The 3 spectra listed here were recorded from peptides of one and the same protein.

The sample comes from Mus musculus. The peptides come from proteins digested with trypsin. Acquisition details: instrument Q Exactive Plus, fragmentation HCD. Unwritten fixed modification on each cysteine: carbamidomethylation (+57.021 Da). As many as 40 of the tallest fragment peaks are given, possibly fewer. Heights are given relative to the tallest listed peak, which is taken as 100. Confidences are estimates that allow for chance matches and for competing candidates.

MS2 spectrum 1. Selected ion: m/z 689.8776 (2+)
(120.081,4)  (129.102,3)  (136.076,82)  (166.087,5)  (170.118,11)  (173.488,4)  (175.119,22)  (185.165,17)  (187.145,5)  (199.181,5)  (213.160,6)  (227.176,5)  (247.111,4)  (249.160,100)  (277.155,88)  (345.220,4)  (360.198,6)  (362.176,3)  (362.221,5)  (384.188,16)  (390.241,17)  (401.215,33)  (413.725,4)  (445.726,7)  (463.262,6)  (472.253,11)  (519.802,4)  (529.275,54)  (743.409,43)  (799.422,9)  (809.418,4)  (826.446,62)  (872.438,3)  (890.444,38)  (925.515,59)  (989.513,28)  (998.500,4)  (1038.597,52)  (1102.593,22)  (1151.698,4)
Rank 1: YLLVM(+15.99)K(+86.04)GAPER
Estimated probability: 90%
Fragment assignments: 136.076 (immonium Y), 175.119 (y(1)), 185.165 (int LV-CO), 199.181 (int LL-CO), 213.160 (int LV), 227.176 (int LL), 247.111 (int VM(+15.99)), 249.160 (a(2)), 277.155 (b(2)), 360.198 (int LVM(+15.99)), 362.176 (int M(+15.99)K(+86.04)), 384.188 (y(3)-NH3), 390.241 (b(3)), 401.215 (y(3)), 413.725 (y(7)-CH4SO^2+), 445.726 (y(7)^2+), 472.253 (y(4)), 529.275 (y(5)), 743.409 (y(6)), 826.446 (y(7)-CH4SO), 872.438 (y(7)-H2O), 890.444 (y(7)), 925.515 (y(8)-CH4SO), 989.513 (y(8)), 1038.597 (y(9)-CH4SO), 1102.593 (y(9))

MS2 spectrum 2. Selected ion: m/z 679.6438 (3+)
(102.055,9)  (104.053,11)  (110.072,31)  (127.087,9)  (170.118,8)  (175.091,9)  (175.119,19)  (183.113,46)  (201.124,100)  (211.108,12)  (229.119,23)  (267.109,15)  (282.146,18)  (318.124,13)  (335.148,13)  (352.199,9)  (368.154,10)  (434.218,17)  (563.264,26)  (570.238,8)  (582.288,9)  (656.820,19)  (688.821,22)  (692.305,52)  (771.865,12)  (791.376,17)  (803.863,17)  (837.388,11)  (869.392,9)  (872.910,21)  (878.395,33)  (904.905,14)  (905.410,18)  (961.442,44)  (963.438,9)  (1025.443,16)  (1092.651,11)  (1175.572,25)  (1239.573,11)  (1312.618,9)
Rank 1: EVAMTEHK(+86.04)M(+15.99)SVEEVCR
Estimated probability: 90%
Fragment assignments: 102.055 (a(1)), 104.053 (immonium M), 110.072 (immonium H), 175.119 (y(1)), 201.124 (a(2)), 211.108 (b(2)-H2O), 229.119 (b(2)), 267.109 (int EH), 282.146 (b(3)-H2O), 318.124 (y(2)-NH3), 335.148 (y(2)), 352.199 (int HK(+86.04)), 368.154 (int TEH), 434.218 (y(3)), 563.264 (y(4)), 582.288 (int TEHK(+86.04)), 656.820 (y(10)-CH4SO^2+), 688.821 (y(10)^2+), 692.305 (y(5)), 771.865 (y(12)-CH4SO^2+), 791.376 (y(6)), 803.863 (y(12)^2+), 837.388 (y(13)-CH4SO^2+), 869.392 (y(13)^2+), 872.910 (y(14)-CH4SO^2+), 878.395 (y(7)), 904.905 (y(14)^2+), 905.410 (y(14)^2+ isotope), 961.442 (y(8)-CH4SO), 1025.443 (y(8)), 1175.572 (y(9)-CH4SO), 1239.573 (y(9))

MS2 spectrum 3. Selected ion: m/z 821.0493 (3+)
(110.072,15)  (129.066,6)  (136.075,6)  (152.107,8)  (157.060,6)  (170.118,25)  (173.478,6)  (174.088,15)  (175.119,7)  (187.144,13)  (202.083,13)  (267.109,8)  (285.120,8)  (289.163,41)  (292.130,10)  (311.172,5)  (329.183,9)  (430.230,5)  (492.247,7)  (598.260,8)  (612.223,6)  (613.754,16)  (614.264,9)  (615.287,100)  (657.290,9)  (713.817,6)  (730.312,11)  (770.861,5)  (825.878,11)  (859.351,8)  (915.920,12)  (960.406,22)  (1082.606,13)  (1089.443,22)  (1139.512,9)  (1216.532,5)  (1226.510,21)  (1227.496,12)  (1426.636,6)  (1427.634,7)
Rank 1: NSTNK(+86.04)YQLSIHETEDPNDNR
Estimated probability: 90%
Fragment assignments: 110.072 (immonium H), 136.075 (immonium Y), 174.088 (a(2)), 175.119 (y(1)), 202.083 (b(2)), 267.109 (int HE), 285.120 (b(3)-H2O), 289.163 (y(2)), 292.130 (int YQ), 329.183 (int NK(+86.04)), 430.230 (int TNK(+86.04)), 492.247 (int NK(+86.04)Y), 598.260 (y(5)-NH3), 613.754 (y(10)^2+), 615.287 (y(5)), 713.817 (y(12)^2+), 730.312 (y(6)), 825.878 (y(14)-NH3^2+), 859.351 (y(7)), 915.920 (y(15)^2+), 960.406 (y(8)), 1089.443 (y(9)), 1226.510 (y(10)), 1426.636 (y(12)), 1427.634 (y(12) isotope)

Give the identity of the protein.
Sodium/potassium-transporting ATPase subunit alpha-3 (Atp1a3, Q6PIC6).

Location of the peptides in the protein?
EVAMTEHKMSVEEVCR (28-43), NSTNKYQLSIHETEDPNDNR (473-492), YLLVMKGAPER (493-503).

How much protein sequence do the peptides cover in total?
They cover 47 of 1013 residues (5%).